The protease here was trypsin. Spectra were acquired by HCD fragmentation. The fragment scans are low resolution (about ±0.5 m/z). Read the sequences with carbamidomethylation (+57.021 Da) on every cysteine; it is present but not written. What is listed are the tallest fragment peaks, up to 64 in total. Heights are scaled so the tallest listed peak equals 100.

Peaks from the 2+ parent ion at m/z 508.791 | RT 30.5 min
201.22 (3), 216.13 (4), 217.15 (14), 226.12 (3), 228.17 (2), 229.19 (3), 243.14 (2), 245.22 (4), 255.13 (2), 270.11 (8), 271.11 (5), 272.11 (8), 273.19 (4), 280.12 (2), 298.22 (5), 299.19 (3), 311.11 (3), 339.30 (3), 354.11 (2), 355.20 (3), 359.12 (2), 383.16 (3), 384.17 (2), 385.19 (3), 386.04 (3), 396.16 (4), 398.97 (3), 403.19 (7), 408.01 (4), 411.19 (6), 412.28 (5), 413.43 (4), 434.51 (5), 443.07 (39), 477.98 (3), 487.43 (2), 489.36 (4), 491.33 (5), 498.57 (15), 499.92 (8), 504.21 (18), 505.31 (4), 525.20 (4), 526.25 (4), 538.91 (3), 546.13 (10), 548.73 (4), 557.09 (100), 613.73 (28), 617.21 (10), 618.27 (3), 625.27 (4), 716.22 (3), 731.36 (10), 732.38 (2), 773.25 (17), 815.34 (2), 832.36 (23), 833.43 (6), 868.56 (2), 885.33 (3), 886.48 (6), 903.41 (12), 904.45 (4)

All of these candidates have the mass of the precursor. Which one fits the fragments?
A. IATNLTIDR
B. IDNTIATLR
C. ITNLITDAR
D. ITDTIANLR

IATNLTIDR, labeled A. Matched fragment ions of the b and y series: 6 for A, 3 for B, 1 for C and 1 for D.

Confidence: 0.99
Marked peaks:
m/z 272.11: y2-H2O
m/z 383.16: b4-NH3
m/z 385.19: y3-H2O
m/z 403.19: y3
m/z 443.07: y8-H2O 2+
m/z 504.21: y4
m/z 505.31: y4 isotope
m/z 617.21: y5
m/z 618.27: y5 isotope
m/z 731.36: y6
m/z 732.38: y6 isotope
m/z 815.34: y7-NH3
m/z 832.36: y7
m/z 833.43: y7 isotope
m/z 903.41: y8
m/z 904.45: y8 isotope